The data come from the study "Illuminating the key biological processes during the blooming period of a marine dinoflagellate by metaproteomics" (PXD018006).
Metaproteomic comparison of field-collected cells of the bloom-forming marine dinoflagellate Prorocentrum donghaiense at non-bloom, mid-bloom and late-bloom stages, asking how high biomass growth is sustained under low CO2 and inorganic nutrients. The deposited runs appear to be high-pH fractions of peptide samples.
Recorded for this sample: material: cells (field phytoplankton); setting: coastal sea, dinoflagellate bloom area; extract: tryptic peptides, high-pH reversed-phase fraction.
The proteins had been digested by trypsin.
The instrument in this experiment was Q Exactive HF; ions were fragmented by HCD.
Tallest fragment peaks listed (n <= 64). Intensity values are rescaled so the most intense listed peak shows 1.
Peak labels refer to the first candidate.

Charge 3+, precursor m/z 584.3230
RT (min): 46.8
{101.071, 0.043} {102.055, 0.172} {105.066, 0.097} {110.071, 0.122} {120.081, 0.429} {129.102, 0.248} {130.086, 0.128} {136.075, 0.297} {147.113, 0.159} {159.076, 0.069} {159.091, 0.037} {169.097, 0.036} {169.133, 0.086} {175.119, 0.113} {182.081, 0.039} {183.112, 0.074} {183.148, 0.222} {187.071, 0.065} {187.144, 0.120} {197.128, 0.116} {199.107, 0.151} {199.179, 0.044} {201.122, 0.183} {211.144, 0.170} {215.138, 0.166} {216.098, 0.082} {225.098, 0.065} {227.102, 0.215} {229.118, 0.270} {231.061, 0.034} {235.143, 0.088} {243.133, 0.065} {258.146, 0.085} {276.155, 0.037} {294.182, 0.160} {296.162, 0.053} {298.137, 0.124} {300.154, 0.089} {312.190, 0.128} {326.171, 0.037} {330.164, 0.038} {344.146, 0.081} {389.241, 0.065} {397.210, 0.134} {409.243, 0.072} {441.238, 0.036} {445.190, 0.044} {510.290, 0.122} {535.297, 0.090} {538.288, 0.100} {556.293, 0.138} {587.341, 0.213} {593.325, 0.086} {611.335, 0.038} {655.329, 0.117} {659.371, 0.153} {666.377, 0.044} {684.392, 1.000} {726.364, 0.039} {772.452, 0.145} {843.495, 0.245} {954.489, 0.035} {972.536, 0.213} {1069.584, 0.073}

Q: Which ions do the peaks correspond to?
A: Imm-E 102.055, y1-H2O 129.102, y1-NH3 130.086, y1 147.113, a2 201.122, b2 229.118, y2-H2O 258.146, y2 276.155, PIT-H2O internal 294.182, PPT internal 296.162, b3 300.154, PIT internal 312.190, DIP internal 326.171, TLD internal 330.164, LDD internal 344.146, y3 389.241, b4 397.210, IPPT internal 409.243, TLDD internal 445.190, b5 510.290, PPTLE internal 538.288, y5 587.341, b6-H2O 593.325, b6 611.335, PITLDD internal 655.329, y6-H2O 666.377, y6 684.392, b9 954.489

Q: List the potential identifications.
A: LDAPITLDDIPPTLEK 99%

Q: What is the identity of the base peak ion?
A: The ion observed at m/z 684.392 is y6. It represents the last 6 residues (PPTLEK), charge 1+.

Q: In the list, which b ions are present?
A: b2, b3, b4, b5, b6 and b9.